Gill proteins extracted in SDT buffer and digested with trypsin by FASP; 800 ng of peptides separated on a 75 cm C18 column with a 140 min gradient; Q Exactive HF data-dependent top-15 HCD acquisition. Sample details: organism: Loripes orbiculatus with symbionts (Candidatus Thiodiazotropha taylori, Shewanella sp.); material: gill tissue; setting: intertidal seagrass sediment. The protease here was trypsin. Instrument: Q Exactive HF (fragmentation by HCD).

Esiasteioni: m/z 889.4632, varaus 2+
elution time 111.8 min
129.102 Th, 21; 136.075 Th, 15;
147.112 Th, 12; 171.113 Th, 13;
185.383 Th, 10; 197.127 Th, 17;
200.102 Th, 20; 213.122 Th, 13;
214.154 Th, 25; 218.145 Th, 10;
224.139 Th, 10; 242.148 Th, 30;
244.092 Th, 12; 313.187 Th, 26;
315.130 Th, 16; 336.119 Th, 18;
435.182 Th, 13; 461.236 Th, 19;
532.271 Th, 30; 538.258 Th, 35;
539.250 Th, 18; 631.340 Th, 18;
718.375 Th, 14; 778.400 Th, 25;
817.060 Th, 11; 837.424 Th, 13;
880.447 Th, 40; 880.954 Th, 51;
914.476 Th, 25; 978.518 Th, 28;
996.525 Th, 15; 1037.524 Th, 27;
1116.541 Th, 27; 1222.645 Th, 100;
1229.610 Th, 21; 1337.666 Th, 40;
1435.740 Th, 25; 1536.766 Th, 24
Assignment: QLAQDPFSLFVAANEK
Assignment confidence: very strong
Lower-ranked matches: -
Modified residues: none; Monoisotopic mass: 1776.9046 Da; Intensity explained: 71%; Cleavages seen: 10 of 15; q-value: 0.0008; Protein match: Small ribosomal subunit protein bS1 (rpsA, A0A9E4T5Q6); Precursor neutral mass: 1776.912 Da; Order taken from the database: Q1-L2, P6-F7, S8-L9, A13-E15
Annotation:
129.102 Th, 21 [y1-18]; 136.075 Th, 15 [?];
147.112 Th, 12 [y1]; 171.113 Th, 13 [internal VA];
185.383 Th, 10 [?]; 197.127 Th, 17 [?];
200.102 Th, 20 [internal AQ]; 213.122 Th, 13 [?];
214.154 Th, 25 [a2]; 218.145 Th, 10 [?];
224.139 Th, 10 [b2-18]; 242.148 Th, 30 [b2];
244.092 Th, 12 [internal QD]; 313.187 Th, 26 [b3];
315.130 Th, 16 [internal AQD]; 336.119 Th, 18 [?];
435.182 Th, 13 [?]; 461.236 Th, 19 [y4];
532.271 Th, 30 [y5]; 538.258 Th, 35 [b5-18];
539.250 Th, 18 [b5-17]; 631.340 Th, 18 [y6];
718.375 Th, 14 [?]; 778.400 Th, 25 [y7];
817.060 Th, 11 [?]; 837.424 Th, 13 [?];
880.447 Th, 40 [precursor-18^2+]; 880.954 Th, 51 [precursor-17^2+];
914.476 Th, 25 [?]; 978.518 Th, 28 [y9];
996.525 Th, 15 [?]; 1037.524 Th, 27 [?];
1116.541 Th, 27 [?]; 1222.645 Th, 100 [y11];
1229.610 Th, 21 [b11-17]; 1337.666 Th, 40 [y12];
1435.740 Th, 25 [?]; 1536.766 Th, 24 [y14]